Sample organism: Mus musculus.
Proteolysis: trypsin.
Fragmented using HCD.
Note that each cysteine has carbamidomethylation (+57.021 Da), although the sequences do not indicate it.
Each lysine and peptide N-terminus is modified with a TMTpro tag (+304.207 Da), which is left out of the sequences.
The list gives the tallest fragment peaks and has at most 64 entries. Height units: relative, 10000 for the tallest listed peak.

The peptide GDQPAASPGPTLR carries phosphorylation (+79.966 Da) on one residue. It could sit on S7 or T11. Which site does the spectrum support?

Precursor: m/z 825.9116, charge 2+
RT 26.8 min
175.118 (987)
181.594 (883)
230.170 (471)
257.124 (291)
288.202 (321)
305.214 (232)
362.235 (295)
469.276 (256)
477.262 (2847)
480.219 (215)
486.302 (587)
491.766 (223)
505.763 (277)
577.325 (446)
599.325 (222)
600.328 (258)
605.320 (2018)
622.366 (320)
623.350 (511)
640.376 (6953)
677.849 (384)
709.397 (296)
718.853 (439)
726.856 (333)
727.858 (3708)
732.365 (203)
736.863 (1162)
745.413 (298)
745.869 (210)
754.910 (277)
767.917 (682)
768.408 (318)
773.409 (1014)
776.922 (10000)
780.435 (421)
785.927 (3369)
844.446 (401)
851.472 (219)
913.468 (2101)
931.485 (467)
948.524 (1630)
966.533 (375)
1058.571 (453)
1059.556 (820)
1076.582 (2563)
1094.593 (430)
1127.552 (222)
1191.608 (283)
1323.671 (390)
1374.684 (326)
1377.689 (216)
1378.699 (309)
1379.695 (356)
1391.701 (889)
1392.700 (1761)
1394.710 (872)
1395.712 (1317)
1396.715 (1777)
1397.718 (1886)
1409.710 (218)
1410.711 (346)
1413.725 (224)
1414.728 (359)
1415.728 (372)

It sits on S7: GDQPAAS[Phospho]PGPTLR. There is a fit between y(4) at 486.302 and y(6) at 640.376 and S7, and none between y(4) at 486.302 and y(6) at 640.376 and T11.

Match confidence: high
Peak labels:
175.118  y(1)
288.202  y(2)
305.214  intact tag
362.235  b(1)
469.276  y(4)-NH3
477.262  b(2)
486.302  y(4)
577.325  a(3)
605.320  b(3)
622.366  y(6)-H2O
623.350  y(6)-NH3
640.376  y(6)
709.397  y(7)-H3PO4
745.413  a(5)
773.409  b(5)
776.922  precursor-H3PO4^2
780.435  y(8)-H3PO4
844.446  b(6)
851.472  y(9)-H3PO4
913.468  b(7)-H3PO4
948.524  y(10)-H3PO4
1076.582  y(11)-H3PO4
1191.608  y(12)-H3PO4